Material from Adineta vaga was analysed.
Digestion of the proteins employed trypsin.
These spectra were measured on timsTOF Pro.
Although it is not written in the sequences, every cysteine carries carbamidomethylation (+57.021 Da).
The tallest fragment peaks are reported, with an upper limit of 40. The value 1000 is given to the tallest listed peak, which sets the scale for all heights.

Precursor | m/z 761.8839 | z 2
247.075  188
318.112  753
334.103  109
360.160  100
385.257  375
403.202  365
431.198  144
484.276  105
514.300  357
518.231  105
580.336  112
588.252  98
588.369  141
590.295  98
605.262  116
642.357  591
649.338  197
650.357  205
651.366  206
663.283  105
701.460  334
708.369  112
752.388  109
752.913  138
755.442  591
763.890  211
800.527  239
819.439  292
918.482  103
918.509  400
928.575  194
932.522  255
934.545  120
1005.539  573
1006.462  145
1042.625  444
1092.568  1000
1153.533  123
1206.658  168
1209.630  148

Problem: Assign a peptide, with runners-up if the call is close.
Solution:
1. MDALSSYLQEPLR [0.99]

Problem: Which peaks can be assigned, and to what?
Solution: 385.257 = y3, 514.300 = y4, 642.357 = y5, 755.442 = y6, 918.509 = y7, 1005.539 = y8, 1092.568 = y9, 247.075 = b2, 318.112 = b3, 431.198 = b4, 518.231 = b5, 605.262 = b6, 403.202 = a4

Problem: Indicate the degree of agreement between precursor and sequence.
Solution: Computed m/z 761.8821, giving +2.3 ppm error.

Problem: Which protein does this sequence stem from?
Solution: Roadblock/LAMTOR2 domain-containing protein (EDS130_LOCUS13955, A0A814FGP9, Adineta ricciae), residues 116 to 128 (not unique: other genes encoding it, 2).

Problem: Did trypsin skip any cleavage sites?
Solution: Zero missed sites.